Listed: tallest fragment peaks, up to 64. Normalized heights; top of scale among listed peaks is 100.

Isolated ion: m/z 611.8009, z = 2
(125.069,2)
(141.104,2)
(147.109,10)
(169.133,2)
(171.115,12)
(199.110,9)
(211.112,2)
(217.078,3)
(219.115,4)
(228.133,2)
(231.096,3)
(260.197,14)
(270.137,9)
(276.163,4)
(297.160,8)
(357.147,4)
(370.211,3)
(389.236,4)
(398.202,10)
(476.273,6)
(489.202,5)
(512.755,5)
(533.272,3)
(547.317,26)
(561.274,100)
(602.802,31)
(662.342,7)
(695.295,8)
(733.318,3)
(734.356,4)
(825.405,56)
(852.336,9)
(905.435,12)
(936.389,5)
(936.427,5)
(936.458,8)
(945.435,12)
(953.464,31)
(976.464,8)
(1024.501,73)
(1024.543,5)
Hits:
  TPAQYDASELK - near certain
Explained intensity: 77%
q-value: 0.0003
Observed mass: 1221.587 Da
Residues whose order the peaks leave open: T1-P2, L10-K11
Fragment assignments:
(125.069,2) = none
(141.104,2) = none
(147.109,10) = none
(169.133,2) = none
(171.115,12) = a2
(199.110,9) = b2
(211.112,2) = none
(217.078,3) = none
(219.115,4) = none
(228.133,2) = none
(231.096,3) = none
(260.197,14) = y2
(270.137,9) = none
(276.163,4) = none
(297.160,8) = internal PAQ
(357.147,4) = none
(370.211,3) = a4
(389.236,4) = y3
(398.202,10) = b4
(476.273,6) = y4
(489.202,5) = none
(512.755,5) = y9^2
(533.272,3) = a5
(547.317,26) = y5
(561.274,100) = b5
(602.802,31) = prec-H2O^2
(662.342,7) = y6
(695.295,8) = none
(733.318,3) = none
(734.356,4) = none
(825.405,56) = y7
(852.336,9) = none
(905.435,12) = none
(936.389,5) = none
(936.427,5) = y8-NH3
(936.458,8) = none
(945.435,12) = none
(953.464,31) = y8
(976.464,8) = none
(1024.501,73) = y9
(1024.543,5) = none

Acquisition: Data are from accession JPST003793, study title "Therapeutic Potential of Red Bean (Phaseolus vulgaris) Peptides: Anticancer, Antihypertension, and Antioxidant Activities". Origin (species): Homo sapiens. Recorded for this sample: material: cells; treatment: RB-8 peptide (LIIPATSTKFL); dose: 490.625 µg/mL; time: 24 h; medium: DMEM with 10% fetal bovine serum; method: nanoLC-Q-TOF shotgun proteomics. Enzyme: trypsin.